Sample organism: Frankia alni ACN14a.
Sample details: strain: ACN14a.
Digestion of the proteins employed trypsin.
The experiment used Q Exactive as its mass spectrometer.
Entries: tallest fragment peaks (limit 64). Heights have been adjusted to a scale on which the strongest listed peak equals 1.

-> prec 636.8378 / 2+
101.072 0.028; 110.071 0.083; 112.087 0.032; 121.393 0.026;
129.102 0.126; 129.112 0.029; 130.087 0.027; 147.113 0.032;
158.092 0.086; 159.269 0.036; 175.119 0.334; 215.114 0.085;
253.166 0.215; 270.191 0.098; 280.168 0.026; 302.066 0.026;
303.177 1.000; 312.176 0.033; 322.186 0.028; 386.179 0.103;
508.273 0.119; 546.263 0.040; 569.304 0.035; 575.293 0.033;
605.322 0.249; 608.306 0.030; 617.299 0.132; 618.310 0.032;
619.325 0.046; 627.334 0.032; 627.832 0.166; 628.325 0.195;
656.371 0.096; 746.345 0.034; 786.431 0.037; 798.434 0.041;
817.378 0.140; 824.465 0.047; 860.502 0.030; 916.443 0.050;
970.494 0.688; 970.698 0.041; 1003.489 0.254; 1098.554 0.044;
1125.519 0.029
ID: LRSVAEAAGDAGR
Probability: 0.99
Runners-up: none found
Modifications: none
Formula: C51H89N19O19
Calculated monoisotopic mass: 1271.6582 Da
Share of listed intensity explained: 73%
Bonds covered: 8 of 12
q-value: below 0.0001
Source protein: Short-chain dehydrogenase/reductase SDR (FRAAL1958, Q0RPC5)
Residues: 35-47
Taxon: Frankia alni
Stretches of unproven order: L1-R2, A8-D10, A11-G12
Fragment annotation: 303.18 (y3), 970.49 (b10), 175.12 (y1), 1003.49 (y11), 253.17 (b2-NH3), 628.33 (parent-NH3 2+), 627.83 (parent-H2O 2+), 817.38 (y9), 617.30 (y7), 270.19 (b2), 656.37 (b6), 158.09 (y1-NH3), 215.11 (y2-NH3), 916.44 (y10), 1098.55 (b12), 546.26 (y6), 746.35 (y8), 112.09 (immonium R-NH3), 129.11 (immonium R)